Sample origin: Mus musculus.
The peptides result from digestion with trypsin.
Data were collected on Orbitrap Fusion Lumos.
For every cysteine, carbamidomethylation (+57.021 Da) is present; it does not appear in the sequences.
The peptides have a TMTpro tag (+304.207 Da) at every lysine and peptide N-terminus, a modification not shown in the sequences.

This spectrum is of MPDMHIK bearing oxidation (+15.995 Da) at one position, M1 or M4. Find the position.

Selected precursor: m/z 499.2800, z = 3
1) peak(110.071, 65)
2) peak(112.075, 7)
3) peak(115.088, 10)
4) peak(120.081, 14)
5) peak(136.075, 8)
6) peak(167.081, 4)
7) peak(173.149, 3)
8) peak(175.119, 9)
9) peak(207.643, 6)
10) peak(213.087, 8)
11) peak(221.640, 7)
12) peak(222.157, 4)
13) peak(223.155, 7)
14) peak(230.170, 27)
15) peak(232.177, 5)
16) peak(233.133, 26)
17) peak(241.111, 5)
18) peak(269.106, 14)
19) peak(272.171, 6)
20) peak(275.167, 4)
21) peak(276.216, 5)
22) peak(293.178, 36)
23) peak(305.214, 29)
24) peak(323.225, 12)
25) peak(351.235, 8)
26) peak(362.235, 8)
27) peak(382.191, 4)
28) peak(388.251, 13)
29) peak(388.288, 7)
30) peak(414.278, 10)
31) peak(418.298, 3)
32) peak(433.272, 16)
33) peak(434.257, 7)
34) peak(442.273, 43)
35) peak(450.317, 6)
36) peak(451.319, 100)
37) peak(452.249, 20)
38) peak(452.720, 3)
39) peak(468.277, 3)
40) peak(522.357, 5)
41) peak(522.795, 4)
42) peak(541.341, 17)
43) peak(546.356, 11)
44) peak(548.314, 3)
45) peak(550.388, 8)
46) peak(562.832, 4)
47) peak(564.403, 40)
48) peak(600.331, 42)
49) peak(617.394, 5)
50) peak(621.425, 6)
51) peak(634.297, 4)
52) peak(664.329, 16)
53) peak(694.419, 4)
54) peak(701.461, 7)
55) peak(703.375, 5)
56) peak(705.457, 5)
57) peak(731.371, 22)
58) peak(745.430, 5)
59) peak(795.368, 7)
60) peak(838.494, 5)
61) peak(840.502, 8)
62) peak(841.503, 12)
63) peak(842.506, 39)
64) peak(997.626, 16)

What is seen for b1 at 452.249, y6²⁺ at 522.795 and b3 at 664.329 fits M1 and does not fit M4. Site: M1. Peptide: M[Oxidation]PDMHIK.

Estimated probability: 0.99
Ions assigned: 110.071 imm. H | 305.214 whole tag | 351.235 y3²⁺ | 382.191 internal MHI | 451.319 y1 | 452.249 b1 | 522.795 y6²⁺ | 564.403 y2 | 600.331 b3-CH4SO | 664.329 b3 | 701.461 y3 | 731.371 b4-CH4SO | 795.368 b4